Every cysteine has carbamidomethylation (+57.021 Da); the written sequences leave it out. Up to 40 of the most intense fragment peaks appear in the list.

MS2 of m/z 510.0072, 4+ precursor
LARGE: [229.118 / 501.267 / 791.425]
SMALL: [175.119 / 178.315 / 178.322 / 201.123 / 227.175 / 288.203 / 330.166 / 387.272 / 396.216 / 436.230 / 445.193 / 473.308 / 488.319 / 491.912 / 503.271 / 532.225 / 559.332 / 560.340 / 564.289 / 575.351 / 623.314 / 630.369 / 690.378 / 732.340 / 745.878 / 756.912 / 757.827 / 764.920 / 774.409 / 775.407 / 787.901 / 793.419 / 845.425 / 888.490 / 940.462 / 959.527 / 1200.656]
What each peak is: y1 +R 175.119 | y4 +GFG 436.230 | y5 +Q 564.289 | b12 2+ 623.314 | b14 3+ +DL 491.912 | c14 2+ 745.878 | c18 2+ 940.462 | b5-H2O 503.271
Top hit: HGVQVGAHPAYQDLQGFGR [about even]
Probably mixed in: DLTDSTVLR (2+, m/z 510.27): b2 229.118 | y2 288.203 | b3 330.166 | y3 387.272 | b4 445.193 | y4 488.319 | b5 532.225 | y5 575.351 | y6 690.378 | b7 732.340 | y7 791.425 | b8 845.425

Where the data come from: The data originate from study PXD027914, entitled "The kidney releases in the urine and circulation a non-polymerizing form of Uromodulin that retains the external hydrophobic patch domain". Conditions of this sample: organism: Homo sapiens; method: Orbitrap Fusion Lumos, trypsin digest, EThcD. Protease for the digest: trypsin. Fragmentation: EThcD.